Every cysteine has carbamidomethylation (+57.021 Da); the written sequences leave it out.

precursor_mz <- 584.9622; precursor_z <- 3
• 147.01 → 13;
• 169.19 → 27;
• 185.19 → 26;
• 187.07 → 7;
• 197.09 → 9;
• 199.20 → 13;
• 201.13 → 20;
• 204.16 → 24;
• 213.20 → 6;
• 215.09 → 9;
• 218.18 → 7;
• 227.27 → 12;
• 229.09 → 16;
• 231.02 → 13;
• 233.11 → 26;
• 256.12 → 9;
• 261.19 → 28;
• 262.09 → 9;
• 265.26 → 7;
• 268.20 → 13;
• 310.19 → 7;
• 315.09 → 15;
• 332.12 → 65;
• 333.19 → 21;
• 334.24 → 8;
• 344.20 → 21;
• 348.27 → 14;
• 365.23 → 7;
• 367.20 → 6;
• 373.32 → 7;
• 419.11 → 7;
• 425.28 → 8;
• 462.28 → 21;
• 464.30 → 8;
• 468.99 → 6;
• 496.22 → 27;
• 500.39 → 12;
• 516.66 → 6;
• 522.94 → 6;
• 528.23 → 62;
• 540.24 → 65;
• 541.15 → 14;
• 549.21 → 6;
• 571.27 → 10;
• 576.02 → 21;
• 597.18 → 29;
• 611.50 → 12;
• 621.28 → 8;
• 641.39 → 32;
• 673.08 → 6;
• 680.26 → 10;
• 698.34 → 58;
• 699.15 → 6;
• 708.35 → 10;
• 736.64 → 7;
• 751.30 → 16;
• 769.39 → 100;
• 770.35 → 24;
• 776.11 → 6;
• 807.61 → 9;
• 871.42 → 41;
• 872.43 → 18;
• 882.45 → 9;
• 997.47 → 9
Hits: unidentified
Observed mass: 1751.865 Da

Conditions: Sampled organism(s): Homo sapiens. Instrument for these spectra: Orbitrap Fusion. Fragment m/z values are accurate only to about 0.5.